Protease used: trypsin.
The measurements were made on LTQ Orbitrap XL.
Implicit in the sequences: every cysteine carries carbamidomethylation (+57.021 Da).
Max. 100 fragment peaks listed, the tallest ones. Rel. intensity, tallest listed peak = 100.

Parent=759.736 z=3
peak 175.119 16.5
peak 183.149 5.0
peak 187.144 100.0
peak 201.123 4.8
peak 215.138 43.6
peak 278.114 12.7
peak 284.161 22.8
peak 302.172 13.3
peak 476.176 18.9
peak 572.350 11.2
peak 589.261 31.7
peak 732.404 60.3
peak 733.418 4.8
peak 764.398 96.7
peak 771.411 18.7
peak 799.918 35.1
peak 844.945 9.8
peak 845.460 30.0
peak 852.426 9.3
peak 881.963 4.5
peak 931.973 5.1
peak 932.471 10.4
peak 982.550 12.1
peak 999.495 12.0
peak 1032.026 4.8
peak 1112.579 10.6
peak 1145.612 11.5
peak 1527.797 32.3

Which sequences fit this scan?
TLSLTYAPGEVYHLPAEFLR
Reliability: probable

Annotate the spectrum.
y(1) = 175.119 | a(2) = 187.144 | LS internal = 201.123 | b(2) = 215.138 | b(3)-H2O = 284.161 | b(3) = 302.172 | y(6) = 732.404 | y(13) 2+ = 764.398 | y(14) 2+ = 799.918 | y(16) 2+ = 931.973 | y(16) 2+ 13C = 932.471 | y(8) = 982.550 | y(18) 2+ = 1032.026 | y(9) = 1145.612 | y(13) = 1527.797

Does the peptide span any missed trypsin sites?
It has none.